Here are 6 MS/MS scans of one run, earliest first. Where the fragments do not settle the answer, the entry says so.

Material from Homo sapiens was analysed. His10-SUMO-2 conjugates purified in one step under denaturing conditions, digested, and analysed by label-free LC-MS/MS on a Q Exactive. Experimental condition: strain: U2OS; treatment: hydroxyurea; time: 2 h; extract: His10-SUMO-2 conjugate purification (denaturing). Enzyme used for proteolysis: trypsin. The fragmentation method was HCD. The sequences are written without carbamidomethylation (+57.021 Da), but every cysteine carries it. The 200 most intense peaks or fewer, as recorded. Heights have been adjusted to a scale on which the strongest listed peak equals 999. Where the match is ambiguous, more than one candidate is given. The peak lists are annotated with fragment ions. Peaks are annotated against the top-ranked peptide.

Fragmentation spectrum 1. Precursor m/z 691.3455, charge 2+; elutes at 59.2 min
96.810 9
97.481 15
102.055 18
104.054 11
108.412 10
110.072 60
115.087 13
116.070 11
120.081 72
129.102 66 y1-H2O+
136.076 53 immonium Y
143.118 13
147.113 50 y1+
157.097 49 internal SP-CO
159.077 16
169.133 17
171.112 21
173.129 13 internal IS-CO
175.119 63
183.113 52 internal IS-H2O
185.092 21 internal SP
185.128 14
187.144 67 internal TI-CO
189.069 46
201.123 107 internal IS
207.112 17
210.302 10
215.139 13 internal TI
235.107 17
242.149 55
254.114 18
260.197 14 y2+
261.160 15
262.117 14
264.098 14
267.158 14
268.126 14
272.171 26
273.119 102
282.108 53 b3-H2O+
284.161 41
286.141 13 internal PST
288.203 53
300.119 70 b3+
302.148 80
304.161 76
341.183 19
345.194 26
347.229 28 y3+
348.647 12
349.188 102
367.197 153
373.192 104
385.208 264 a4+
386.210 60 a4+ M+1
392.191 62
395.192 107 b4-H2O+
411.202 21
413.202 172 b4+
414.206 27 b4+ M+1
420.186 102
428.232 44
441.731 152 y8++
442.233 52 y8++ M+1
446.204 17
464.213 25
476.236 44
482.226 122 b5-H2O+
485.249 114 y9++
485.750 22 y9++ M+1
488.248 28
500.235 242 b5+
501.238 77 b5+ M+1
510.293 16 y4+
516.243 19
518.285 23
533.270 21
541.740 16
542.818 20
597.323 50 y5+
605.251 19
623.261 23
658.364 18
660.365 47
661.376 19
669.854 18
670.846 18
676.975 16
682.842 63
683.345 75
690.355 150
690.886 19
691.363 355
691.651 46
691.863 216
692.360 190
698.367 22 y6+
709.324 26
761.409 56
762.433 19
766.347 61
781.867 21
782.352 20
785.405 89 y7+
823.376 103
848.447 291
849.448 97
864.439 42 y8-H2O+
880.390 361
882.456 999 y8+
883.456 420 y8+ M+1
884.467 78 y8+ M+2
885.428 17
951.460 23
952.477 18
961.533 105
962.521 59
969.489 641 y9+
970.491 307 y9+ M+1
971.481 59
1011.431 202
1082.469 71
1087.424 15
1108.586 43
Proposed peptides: {"[Gln->pyro-Glu]-QSTISPSTSYSLK": "confident"}
Formula: C60H96N14O23; Error: -0.6 ppm; Cleavages seen: 10 of 12; Measured neutral mass: 1380.676 Da

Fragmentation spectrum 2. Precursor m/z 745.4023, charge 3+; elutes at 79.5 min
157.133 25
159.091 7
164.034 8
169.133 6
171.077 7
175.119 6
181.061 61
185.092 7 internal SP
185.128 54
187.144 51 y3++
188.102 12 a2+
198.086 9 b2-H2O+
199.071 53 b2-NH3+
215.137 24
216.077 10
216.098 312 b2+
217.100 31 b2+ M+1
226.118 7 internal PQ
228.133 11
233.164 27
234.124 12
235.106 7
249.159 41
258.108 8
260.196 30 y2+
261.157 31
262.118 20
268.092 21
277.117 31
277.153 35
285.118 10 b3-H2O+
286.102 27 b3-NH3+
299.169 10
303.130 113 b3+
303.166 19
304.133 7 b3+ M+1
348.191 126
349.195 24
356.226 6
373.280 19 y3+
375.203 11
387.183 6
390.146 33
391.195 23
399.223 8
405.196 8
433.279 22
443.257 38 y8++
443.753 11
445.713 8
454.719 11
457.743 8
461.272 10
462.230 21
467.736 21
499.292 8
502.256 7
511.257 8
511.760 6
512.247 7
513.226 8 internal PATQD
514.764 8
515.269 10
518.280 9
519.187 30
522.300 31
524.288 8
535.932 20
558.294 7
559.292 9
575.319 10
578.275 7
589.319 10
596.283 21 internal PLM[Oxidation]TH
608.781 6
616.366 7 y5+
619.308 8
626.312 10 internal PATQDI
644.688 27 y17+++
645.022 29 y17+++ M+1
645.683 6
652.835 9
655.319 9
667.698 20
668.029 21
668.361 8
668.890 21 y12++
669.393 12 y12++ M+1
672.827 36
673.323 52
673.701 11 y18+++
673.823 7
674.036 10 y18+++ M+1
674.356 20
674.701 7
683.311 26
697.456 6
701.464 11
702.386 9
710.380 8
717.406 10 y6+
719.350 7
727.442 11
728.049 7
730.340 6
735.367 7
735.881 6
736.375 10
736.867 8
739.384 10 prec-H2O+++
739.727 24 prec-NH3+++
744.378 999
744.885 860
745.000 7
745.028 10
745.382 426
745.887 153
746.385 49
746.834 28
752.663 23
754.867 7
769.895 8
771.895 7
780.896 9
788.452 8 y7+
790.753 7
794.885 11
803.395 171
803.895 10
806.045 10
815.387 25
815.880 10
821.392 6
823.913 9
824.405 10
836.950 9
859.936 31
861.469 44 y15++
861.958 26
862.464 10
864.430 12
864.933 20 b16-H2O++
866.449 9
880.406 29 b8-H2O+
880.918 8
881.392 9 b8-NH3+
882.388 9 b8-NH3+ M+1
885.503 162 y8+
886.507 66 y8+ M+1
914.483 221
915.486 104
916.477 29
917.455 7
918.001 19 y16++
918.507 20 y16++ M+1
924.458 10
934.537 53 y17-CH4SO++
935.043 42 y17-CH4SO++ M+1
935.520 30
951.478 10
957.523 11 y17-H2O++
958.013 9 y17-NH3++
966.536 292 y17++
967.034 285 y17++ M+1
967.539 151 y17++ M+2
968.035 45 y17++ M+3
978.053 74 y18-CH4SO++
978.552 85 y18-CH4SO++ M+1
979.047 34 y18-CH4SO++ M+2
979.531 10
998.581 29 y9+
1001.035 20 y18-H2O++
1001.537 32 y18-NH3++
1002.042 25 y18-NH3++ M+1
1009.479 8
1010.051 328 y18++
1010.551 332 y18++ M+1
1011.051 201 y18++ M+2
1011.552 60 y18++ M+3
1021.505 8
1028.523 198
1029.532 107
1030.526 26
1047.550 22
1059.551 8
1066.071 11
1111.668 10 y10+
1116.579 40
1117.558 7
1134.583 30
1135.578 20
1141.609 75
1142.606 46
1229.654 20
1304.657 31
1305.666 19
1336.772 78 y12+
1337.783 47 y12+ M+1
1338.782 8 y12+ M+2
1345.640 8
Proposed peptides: {"SQSPLM[Oxidation]THPQILPATQDILK": "confident"}
Formula: C98H164N26O31S; Error: +3.3 ppm; Cleavages seen: 13 of 19; Measured neutral mass: 2233.185 Da

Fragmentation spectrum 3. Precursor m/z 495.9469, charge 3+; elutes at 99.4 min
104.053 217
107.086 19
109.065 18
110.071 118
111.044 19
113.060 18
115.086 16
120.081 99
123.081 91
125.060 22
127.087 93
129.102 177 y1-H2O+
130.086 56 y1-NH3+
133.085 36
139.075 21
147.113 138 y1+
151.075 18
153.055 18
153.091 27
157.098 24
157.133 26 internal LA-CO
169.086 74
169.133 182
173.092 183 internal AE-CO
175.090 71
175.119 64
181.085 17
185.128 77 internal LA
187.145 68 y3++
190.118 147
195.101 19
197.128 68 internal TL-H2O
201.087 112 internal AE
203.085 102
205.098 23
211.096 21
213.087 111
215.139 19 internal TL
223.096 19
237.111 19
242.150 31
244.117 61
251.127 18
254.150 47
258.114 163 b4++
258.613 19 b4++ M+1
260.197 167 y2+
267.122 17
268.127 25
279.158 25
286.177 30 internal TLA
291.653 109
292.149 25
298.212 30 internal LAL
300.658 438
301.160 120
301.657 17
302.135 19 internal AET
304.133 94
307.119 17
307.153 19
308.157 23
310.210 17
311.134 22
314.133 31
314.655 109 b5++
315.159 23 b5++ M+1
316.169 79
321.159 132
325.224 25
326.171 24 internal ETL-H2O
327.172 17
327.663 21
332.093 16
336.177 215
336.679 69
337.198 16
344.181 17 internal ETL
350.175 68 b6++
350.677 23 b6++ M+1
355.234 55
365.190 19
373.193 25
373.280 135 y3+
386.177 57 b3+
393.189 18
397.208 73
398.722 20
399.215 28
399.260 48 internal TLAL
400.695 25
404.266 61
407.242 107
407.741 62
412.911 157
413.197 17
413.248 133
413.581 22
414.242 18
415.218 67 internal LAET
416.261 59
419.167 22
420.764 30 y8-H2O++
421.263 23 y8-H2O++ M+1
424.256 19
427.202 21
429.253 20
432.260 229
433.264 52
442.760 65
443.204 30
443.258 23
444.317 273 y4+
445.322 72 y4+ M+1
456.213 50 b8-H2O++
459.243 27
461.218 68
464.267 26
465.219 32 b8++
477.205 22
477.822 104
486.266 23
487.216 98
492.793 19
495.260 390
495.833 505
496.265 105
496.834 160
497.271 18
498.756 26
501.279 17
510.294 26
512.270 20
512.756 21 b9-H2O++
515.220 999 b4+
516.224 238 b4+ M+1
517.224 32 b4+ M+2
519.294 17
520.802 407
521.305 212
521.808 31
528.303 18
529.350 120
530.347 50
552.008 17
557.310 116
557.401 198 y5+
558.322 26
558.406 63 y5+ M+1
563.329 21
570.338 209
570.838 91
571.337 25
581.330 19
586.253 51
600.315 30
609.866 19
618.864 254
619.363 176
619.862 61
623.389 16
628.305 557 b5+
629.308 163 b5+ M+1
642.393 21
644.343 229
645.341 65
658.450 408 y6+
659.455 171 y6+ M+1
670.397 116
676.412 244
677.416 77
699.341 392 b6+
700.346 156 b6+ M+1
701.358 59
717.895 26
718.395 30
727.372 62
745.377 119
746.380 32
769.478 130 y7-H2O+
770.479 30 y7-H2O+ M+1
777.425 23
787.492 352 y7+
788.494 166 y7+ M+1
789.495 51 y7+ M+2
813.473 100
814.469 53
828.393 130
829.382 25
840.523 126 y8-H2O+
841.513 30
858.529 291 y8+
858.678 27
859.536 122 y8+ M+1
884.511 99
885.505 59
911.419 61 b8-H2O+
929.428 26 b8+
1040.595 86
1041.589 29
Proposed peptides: {"N[Deamidated]RNELAETLALLK": "possible", "NRN[Deamidated]ELAETLALLK": "possible"}
The site of the modification is ambiguous.
Measured neutral mass: 1484.819 Da

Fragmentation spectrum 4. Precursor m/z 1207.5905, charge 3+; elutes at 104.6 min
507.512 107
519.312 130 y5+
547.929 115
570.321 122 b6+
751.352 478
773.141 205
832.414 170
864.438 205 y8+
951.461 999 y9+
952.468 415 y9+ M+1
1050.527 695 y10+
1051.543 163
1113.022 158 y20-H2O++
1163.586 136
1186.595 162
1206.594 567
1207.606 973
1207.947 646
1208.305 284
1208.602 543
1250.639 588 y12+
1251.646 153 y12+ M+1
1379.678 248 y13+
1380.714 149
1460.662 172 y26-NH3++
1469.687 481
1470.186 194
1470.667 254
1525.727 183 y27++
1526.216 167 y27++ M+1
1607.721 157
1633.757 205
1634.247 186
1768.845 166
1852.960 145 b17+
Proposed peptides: {"LAGLSQITNQLHTFNDVCNNESLVSDTETSIAK with an M+1 precursor": "possible", "LAGLSQITNQLHTFNDVCNN[Deamidated]ESLVSDTETSIAK": "unlikely", "LAGLSQITNQLHTFNDVCN[Deamidated]NESLVSDTETSIAK": "unlikely", "LAGLSQITNQLHTFN[Deamidated]DVCNNESLVSDTETSIAK": "unlikely"}
Measured neutral mass: 3619.750 Da (M+1 peak)

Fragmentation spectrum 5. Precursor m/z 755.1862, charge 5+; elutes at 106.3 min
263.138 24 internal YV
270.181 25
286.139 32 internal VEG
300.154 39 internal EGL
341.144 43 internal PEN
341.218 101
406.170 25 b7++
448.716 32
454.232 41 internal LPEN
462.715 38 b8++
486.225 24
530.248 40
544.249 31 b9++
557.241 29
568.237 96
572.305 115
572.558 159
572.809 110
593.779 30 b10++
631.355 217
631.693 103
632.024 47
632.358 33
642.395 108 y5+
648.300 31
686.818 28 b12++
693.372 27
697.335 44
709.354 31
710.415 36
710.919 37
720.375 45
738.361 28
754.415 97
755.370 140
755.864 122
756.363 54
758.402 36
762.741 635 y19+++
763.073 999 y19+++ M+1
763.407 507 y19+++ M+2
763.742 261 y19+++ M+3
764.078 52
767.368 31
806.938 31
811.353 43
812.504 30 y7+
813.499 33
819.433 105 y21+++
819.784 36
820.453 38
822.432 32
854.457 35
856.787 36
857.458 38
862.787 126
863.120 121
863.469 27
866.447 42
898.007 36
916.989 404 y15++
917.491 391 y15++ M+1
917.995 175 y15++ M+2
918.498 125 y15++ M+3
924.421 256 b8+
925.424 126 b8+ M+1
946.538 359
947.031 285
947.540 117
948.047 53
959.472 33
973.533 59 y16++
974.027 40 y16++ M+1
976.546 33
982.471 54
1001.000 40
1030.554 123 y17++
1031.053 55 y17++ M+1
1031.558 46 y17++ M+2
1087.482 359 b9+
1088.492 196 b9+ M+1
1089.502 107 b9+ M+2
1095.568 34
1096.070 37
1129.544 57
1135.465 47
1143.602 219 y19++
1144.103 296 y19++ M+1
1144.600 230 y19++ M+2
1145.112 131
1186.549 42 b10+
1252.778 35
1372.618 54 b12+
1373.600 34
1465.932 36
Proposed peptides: {"FEAHPNDLYVEGLPENIPFRSPSWYGIPRLEK with an M+1 precursor": "probable"}
Formula: C176H256N44O49; Cleavages seen: 12 of 31; Measured neutral mass: 3770.895 Da (M+1 peak)

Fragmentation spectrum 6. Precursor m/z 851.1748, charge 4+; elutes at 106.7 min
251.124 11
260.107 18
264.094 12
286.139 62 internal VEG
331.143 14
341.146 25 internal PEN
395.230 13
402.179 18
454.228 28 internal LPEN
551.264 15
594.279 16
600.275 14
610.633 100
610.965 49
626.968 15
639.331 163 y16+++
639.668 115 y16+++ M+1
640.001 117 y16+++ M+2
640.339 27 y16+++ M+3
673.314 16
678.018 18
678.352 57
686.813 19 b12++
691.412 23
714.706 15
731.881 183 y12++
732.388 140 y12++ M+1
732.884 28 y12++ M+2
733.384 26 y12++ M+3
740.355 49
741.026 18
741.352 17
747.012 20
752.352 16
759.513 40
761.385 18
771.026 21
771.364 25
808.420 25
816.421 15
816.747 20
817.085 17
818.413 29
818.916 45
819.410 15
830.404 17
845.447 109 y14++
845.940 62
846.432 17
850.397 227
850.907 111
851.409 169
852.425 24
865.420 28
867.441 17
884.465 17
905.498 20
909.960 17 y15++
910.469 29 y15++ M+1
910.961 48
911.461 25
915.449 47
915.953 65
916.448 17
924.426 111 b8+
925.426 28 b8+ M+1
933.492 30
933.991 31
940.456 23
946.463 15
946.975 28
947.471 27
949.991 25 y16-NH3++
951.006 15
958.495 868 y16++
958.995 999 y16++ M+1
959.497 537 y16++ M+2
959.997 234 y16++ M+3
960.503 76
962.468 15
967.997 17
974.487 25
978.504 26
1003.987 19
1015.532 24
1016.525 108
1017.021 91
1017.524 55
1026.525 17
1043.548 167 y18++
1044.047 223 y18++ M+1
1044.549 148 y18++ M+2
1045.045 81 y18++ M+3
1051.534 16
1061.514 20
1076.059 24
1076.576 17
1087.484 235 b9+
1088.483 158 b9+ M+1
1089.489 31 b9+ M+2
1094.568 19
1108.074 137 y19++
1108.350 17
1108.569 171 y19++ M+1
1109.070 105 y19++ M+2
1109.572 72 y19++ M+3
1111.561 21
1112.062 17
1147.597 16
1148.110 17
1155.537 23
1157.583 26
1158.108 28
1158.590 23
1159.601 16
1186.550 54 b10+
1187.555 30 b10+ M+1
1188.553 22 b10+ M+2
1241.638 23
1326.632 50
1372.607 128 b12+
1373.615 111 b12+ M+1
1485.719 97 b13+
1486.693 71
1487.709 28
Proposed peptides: {"FEAHPNDLYVEGLPENIPFRSPSWYGIPR with an M+1 precursor": "probable"}
Formula: C159H226N40O44; Cleavages seen: 9 of 28; Measured neutral mass: 3400.670 Da (M+1 peak)